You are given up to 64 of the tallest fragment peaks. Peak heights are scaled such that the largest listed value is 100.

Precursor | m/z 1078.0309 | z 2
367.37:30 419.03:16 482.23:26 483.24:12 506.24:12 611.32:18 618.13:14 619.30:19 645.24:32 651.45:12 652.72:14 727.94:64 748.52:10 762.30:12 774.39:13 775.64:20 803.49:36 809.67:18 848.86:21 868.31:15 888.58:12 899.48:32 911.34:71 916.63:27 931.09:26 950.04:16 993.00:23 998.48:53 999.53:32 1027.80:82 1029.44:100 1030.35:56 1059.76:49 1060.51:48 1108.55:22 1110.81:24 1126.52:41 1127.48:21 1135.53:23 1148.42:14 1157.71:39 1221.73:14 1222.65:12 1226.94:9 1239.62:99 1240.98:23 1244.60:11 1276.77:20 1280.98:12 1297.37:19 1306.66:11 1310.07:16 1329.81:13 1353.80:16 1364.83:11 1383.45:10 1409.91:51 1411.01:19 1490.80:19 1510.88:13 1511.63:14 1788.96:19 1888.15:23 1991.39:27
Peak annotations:
| m/z | ion |
|---|---|
| 619.30 | y5 |
| 748.52 | y6 +E |
| 911.34 | y7 +Y |
| 998.48 | y8 +S |
| 1126.52 | y9 +Q |
| 1239.62 | y10 +I |
| 1409.91 | y12 +GL |
| 1510.88 | y13 +T |
| 1788.96 | y15 +DY |
| 1888.15 | y16 +V |
| 367.37 | b3 +(+26.02)-LQV |
| 482.23 | b4 +D |
| 645.24 | b5 +Y |
| 803.49 | b7 +TG |
| 916.63 | b8 +L |
| 1029.44 | b9 +I |
| 1157.71 | b10 +Q |
| 1244.60 | b11 +S |
| 1108.55 | y9-H2O |
| 899.48 | b8-NH3 |
| 888.58 | a8 |
| 999.53 | y8 isotope |
| 1030.35 | b9 isotope |
| 1127.48 | y9 isotope |
| 1411.01 | y12 isotope |
Putative IDs:
1) (+26.02)-LQVDYTGLIQSYEQNETK | probable, 90%
Modifications: an acetaldehyde adduct on the N-terminus | Error: -0.4 ppm | Matched intensity: 52% | Bonds covered: 12 of 17 | Protein: Thyroid receptor-interacting protein 11 (TRIP11, Q15643) | Position in protein: 1263-1280 | Species: Homo sapiens | Measured neutral mass: 2154.047 Da

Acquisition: Derived from Homo sapiens. The study asks how the paralogous pseudokinases NRBP1 and NRBP2 regulate LINE1 retrotransposition. Endogenous NRBP1/2 was immunoprecipitated from MCF-7 cells with an antibody recognising both proteins and compared with a normal rabbit IgG control, in three replicates, to define the interactome. CHAPS lysis, anti-NRBP1/2 or IgG immunoprecipitation on Protein G Dynabeads, 4–12% Bis-Tris gel, in-gel trypsin digestion; nanoLC C18 on LTQ Orbitrap XL (TOP5) or Orbitrap Elite (TOP25), data-dependent acquisition. Sample details: strain: MCF-7; material: cells; extract: immunoprecipitate, in-gel trypsin digest. Digestion: trypsin. Fragments were measured at unit resolution, so match them within 0.5 m/z.